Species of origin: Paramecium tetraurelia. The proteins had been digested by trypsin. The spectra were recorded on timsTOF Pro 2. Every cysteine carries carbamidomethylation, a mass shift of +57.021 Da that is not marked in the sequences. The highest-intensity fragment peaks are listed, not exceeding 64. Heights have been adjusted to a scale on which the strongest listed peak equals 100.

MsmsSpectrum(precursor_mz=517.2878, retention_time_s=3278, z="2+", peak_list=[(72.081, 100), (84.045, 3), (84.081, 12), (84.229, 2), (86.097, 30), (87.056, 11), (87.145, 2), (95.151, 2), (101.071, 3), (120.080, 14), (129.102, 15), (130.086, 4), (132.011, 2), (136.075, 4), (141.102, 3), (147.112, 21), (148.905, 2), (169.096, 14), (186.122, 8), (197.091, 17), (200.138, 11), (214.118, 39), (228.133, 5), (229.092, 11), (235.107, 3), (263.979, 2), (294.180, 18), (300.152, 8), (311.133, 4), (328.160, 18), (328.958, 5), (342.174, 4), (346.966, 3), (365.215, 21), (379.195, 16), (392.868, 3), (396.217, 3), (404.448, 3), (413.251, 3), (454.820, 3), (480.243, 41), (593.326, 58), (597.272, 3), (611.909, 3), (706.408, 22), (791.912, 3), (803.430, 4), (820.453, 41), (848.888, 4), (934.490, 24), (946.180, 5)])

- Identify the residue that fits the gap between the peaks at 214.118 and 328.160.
  The gap is 114.042, which matches asparagine (N), residue mass 114.043.

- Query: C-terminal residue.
  Lysine [K].

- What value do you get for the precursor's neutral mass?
  1032.561 Da, found by subtracting 1.00728 from the m/z and multiplying the difference by 2.

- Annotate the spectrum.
  72.081 (imm(V)), 84.081 (imm(K-17)), 86.097 (imm(L/I)), 87.056 (imm(N)), 120.080 (imm(F)), 129.102 (y(1)-18), 130.086 (y(1)-17), 147.112 (y(1)), 186.122 (a(2)), 197.091 (b(2)-17), 200.138 (internal NI-28), 214.118 (b(2)), 228.133 (internal NI), 229.092 (internal NN), 294.180 (y(2)), 300.152 (internal IDA), 311.133 (b(3)-17), 328.160 (b(3)), 342.174 (internal NNI), 365.215 (y(3)), 480.243 (y(4)), 593.326 (y(5)), 706.408 (y(6)), 803.430 (y(7)-17), 820.453 (y(7)), 934.490 (y(8))

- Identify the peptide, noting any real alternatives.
  1. VNNIIDAFK (confident)

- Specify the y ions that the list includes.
  y1, y2, y3, y4, y5, y6, y7 and y8.